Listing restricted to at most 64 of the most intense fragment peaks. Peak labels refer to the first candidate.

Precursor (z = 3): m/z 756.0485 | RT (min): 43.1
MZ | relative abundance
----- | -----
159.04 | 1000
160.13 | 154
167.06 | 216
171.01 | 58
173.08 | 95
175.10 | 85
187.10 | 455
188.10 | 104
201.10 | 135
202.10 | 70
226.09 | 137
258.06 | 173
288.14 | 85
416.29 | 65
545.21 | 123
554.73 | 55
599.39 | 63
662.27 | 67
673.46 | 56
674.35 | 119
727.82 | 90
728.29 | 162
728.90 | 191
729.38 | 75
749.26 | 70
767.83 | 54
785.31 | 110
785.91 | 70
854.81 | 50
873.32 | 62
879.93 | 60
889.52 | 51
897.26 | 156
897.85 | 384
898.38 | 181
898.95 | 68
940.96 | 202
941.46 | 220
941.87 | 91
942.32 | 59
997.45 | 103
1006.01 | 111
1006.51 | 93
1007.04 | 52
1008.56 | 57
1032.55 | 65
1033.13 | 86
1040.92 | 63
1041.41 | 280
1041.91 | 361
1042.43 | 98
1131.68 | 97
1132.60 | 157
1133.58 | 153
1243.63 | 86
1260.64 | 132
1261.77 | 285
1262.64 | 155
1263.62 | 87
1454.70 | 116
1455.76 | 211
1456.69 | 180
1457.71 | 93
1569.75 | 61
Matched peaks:
mz,ion
175.10,y1 +R
288.14,y2 +L
416.29,y3 +Q
545.21,y4 +E
673.46,y5 +K
873.32,y7 +SL
1131.68,y9 +EE
1260.64,y10 +E
1454.70,y11 +H[Carbamidomethyl]
728.29,y11 2+
897.26,y14 2+ +PQL
940.96,y15 2+ +S
1040.92,y17 2+ +AE
187.10,b2 +SV
258.06,b3 +A
1006.51,b9
1243.63,y10-NH3
159.04,a2
Proposed peptides:
1. SVAESPQLH[Carbamidomethyl]EEESLKEQLR [likely]
Neutral mass: 2265.124 Da

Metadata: Proteolysis: trypsin. Spectra were acquired by HCD fragmentation. Fragment masses are of low resolution, good to about 0.5 m/z.